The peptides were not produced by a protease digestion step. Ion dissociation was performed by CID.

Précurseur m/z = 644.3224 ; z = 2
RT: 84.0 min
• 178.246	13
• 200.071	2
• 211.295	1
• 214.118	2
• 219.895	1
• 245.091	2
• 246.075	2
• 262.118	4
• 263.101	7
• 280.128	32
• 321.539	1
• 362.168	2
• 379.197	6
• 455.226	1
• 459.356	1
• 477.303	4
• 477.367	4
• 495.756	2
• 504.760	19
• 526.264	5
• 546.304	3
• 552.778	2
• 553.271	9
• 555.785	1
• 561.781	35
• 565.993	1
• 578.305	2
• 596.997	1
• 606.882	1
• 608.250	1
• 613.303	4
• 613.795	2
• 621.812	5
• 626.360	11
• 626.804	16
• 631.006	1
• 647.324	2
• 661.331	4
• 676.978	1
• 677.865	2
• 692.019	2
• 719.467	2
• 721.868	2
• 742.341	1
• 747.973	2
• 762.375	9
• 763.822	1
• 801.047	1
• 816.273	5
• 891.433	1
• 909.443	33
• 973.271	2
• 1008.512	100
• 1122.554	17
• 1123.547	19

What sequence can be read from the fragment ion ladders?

The precursor ion (m/z 644.3224, charge 2+) has a neutral mass of 1286.630 Da.

y ions read from the C-terminal end; the starting point is water plus a proton (19.018):
y2 280.128: +261.110 = a gap (could be F + N, in either order)
y3 379.197: +99.069 = V
y4 526.264: +147.067 = F
y6 742.341: +216.077 = a gap (could be C + L/I, or D + T, or E + S, in either order)
The last y ion falls 545.30 short of MH+, which corresponds to a gap (residues unknown)

b ions read from the N-terminal end; the starting point is a proton (1.007):
b? 546.304: +545.297 = a gap (residues unknown)
b? 661.331: +115.027 = D
b? 762.375: +101.044 = T
b? 909.443: +147.068 = F
b? 1008.512: +99.069 = V
b? 1122.554: +114.042 = N
Step from the last b ion to MH+ less water: 147.07 = F

Putting the steps together: [545.297]DTFVNF. This is not a full sequence.

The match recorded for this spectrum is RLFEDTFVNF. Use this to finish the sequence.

545.297 Da is RLFE, whose residues add up to 545.296.
The whole peptide comes to 1286.630 Da, against 1286.630 measured.

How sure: high
Peak annotations: int(VN) (214.118); y2-18 (262.118); y2-17 (263.101); y2 (280.128); y3-17 (362.168); y3 (379.197); b7(2+) (455.226); b8-18(2+) (495.756); b8(2+) (504.760); y4 (526.264); b4 (546.304); b9-18(2+) (552.778); b9-17(2+) (553.271); b9(2+) (561.781); b5 (661.331); y6 (742.341); b6 (762.375); b7-18 (891.433); b7 (909.443); b8 (1008.512); b9 (1122.554)